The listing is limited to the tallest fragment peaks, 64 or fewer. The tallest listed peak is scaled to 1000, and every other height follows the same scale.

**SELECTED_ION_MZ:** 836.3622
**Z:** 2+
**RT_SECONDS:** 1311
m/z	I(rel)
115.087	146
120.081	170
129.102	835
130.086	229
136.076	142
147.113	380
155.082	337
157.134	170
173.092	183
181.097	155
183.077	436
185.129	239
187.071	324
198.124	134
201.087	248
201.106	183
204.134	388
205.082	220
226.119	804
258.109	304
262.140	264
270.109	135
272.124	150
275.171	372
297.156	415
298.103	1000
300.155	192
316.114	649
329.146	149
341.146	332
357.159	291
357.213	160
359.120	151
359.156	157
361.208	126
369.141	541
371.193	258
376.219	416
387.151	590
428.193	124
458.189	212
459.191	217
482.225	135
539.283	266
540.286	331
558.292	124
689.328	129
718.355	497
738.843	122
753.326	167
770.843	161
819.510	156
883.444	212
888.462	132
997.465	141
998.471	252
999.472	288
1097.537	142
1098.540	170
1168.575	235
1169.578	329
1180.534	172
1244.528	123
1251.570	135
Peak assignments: 147.113 y1 +K, 262.140 y2 +D, 361.208 y3 +V, 753.326 y7, 1244.528 y11, 770.843 y14^2+ +PQA, 357.159 b3 +MPQ, 428.193 b4 +A, 129.102 y1-H2O, 130.086 y1-NH3, 689.328 y7-CH4SO, 1180.534 y11-CH4SO, 1251.570 y12-CH4SO, 738.843 y14-CH4SO^2+, 201.106 a2, 120.081 F immonium
Possible sequences:
1. MPQASFQEM(ox)GGMVDK (60%)
2. MPQASFQEMGGM(ox)VDK (30%)
Observed mass: 1670.710 Da

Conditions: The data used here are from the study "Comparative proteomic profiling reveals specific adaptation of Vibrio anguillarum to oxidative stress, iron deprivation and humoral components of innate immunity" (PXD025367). The sample: organism: Vibrio anguillarum. Enzyme: trypsin. Which instrument and fragmentation? Q Exactive and HCD.